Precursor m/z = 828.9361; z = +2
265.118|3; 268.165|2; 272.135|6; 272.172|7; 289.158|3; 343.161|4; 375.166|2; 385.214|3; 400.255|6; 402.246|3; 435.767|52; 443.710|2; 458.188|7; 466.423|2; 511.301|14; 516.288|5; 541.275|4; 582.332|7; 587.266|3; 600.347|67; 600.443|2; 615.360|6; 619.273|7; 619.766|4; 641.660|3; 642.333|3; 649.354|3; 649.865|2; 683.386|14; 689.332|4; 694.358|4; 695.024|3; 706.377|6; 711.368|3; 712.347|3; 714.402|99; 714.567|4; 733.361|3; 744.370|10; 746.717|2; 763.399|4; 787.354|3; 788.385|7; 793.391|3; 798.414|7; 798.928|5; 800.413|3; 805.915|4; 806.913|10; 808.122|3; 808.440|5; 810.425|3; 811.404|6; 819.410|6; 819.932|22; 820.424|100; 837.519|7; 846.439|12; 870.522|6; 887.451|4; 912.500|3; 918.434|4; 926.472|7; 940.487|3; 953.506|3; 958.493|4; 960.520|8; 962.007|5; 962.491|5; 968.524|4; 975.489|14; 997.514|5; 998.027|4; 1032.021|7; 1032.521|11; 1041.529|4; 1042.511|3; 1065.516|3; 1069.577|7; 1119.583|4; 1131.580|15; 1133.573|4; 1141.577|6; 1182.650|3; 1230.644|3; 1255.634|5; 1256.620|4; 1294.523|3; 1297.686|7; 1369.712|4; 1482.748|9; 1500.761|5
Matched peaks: 289.158 is y2, 402.246 is y3, 516.288 is y4, 615.360 is y5, 870.522 is y7, 435.767 is y7++, 600.347 is y10++, 714.402 is y12++, 343.161 is b3, 458.188 is b4, 787.354 is b7, 1042.511 is b9, 1141.577 is b10, 1255.634 is b11, 1482.748 is b13, 272.135 is y2-NH3, 385.214 is y3-NH3, 968.524 is y8-NH3, 1069.577 is y9-NH3, 1182.650 is y10-NH3, 1297.686 is y11-NH3, 649.354 is y11-NH3++, 763.399 is y13-NH3++, 733.361 is b13-NH3++, 819.932 is parent-H2O++, 820.424 is parent-NH3++
ID: NDLDLTDRVVNINR
Confidence: 99%
Modified residues: none | Monoisotopic mass: 1655.8591 Da | Bond coverage: 9 of 13 | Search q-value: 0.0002 | From protein: Small ribosomal subunit protein uS5 (rpsE, Q1D758) | Position in protein: 8-21 | Taxon: Myxococcus xanthus | Observed mass: 1655.858 Da | Peptide ends: one end was not made by the enzyme | Order taken from the database: N1-D2, L5-D7, R8-V9

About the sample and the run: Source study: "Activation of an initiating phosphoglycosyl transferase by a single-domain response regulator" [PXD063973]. The material is from Myxococcus xanthus DK 1622. Cells grown exponentially in 1% CTT broth; whole-cell SLS lysis, trypsin digest and DIA, or biotin labelling, streptavidin pull-down and on-bead digest with DDA; nanoLC C18, Orbitrap Exploris 480, HCD. Recorded for this sample: strain: DK1622 background; material: cells. Peptides were produced with trypsin as the protease. The instrument in this experiment was Orbitrap Exploris 480; ions were fragmented by HCD.